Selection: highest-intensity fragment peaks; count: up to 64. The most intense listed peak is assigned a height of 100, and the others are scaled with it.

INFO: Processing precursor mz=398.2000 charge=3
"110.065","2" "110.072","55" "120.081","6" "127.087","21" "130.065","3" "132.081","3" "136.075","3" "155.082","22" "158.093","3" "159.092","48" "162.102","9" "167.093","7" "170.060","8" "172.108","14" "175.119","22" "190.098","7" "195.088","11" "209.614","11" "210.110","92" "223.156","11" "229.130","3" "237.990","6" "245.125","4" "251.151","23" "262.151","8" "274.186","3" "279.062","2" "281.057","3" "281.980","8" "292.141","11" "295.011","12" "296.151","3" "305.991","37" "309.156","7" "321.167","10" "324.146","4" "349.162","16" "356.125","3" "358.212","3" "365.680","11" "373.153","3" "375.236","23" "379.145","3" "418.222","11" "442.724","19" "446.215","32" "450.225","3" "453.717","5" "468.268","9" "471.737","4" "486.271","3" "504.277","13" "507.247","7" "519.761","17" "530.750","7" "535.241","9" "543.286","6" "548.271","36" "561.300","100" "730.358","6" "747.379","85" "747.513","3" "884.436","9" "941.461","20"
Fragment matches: 175.119 y1, 262.151 y2, 375.236 y3, 504.277 y4, 561.300 y5, 747.379 y6, 884.436 y7, 442.724 y7++, 941.461 y8, 519.761 y9++, 548.271 y10++, 155.082 b2, 309.156 b4, 446.215 b5, 158.093 y1-NH3, 245.125 y2-NH3, 358.212 y3-NH3, 486.271 y4-H2O, 543.286 y5-H2O, 730.358 y6-NH3, 365.680 y6-NH3++, 127.087 a2, 418.222 a5, 167.093 int. GH-CO, 195.088 int. GH, 292.141 int. PGH, 296.151 int. HW-CO, 324.146 int. HW, 349.162 int. GPGH, 373.153 int. WGE, 535.241 int. PGHWG, 110.072 immonium H, 159.092 immonium W
Putative IDs:
1. PGPGHWGELSR, very high, 99%
Molecular formula: C53H77N17O15 | Mass error: -0.3 ppm | Source protein: Coiled-coil domain-containing protein 97 (CCDC97, Q96F63) | Protein positions: 20-30 | Organism: Homo sapiens | Observed mass: 1191.578 Da

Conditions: The specimen is from Homo sapiens. Fragmented using HCD.